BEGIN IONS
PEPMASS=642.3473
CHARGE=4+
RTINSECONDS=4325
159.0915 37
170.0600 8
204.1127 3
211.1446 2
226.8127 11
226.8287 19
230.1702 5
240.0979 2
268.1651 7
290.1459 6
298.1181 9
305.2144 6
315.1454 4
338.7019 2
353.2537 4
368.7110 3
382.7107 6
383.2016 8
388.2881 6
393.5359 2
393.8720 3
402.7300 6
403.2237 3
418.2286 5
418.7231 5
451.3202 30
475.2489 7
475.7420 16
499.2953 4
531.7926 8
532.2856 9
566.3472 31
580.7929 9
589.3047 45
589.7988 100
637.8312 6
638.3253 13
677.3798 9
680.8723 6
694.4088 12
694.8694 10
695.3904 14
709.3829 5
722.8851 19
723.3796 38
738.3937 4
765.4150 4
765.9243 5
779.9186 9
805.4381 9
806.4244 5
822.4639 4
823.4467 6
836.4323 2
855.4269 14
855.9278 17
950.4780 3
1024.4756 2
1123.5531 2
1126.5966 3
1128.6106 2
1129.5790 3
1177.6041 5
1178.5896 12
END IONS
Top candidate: [+304.2071]-GHQ[+0.9840]HANLDPLGLWQQDK[+304.2071]
P(correct): 65%
Alternative assignments: [+304.2071]-GHQHAN[+0.9840]LDPLGLWQQDK[+304.2071] [30%]
Interpreted peaks (top candidate): 451.3202 -> y(1) | 566.3472 -> y(2) | 694.4088 -> y(3) | 822.4639 -> y(4) | 499.2953 -> b(2) | 383.2016 -> b(4)(2+) | 836.4323 -> b(5) | 418.7231 -> b(5)(2+) | 950.4780 -> b(6) | 475.7420 -> b(6)(2+) | 532.2856 -> b(7)(2+) | 1178.5896 -> b(8) | 589.7988 -> b(8)(2+) | 393.5359 -> b(8)(3+) | 638.3253 -> b(9)(2+) | 694.8694 -> b(10)(2+) | 723.3796 -> b(11)(2+) | 779.9186 -> b(12)(2+) | 677.3798 -> y(3)-NH3 | 338.7019 -> y(3)-H2O(2+) | 805.4381 -> y(4)-NH3 | 402.7300 -> y(4)-H2O(2+) | 403.2237 -> y(4)-NH3(2+) | 580.7929 -> b(8)-H2O(2+) | 211.1446 -> int PL | 268.1651 -> int PLG | 315.1454 -> int WQ | 695.3904 -> int PLGLWQ | 159.0915 -> imm W | 305.2144 -> cleaved tag | 393.8720 -> b(8)(3+) iso1

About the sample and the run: Cleavage enzyme: trypsin. Acquired on Orbitrap Fusion Lumos.